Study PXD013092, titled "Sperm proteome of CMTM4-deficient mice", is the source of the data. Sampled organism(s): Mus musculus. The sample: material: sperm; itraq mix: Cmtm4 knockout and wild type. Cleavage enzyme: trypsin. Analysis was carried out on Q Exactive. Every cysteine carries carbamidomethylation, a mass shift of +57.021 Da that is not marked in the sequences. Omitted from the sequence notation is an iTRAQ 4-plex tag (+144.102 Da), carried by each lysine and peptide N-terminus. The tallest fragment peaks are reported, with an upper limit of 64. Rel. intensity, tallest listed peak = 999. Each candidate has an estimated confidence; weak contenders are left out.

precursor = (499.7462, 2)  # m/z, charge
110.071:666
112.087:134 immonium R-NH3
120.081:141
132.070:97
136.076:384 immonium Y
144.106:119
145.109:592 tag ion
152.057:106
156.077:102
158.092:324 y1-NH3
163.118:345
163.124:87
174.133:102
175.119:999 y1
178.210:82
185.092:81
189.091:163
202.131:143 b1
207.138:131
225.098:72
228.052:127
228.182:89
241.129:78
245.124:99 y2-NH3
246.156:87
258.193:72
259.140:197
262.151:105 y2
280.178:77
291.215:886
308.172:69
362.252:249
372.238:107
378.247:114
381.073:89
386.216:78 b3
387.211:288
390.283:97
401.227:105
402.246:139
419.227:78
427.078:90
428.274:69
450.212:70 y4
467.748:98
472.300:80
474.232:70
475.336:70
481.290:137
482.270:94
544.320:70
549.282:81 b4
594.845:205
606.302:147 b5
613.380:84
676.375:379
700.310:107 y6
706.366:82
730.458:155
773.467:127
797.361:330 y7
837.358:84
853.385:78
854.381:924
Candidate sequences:
1. GPSYGMSR [0.99]
Modifications: only the fixed ones
Backbone bonds with an ion: 7 of 7
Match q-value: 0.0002
Protein: Transgelin (Tagln, P37804)
Position in protein: 5-12
Observed mass: 997.478 Da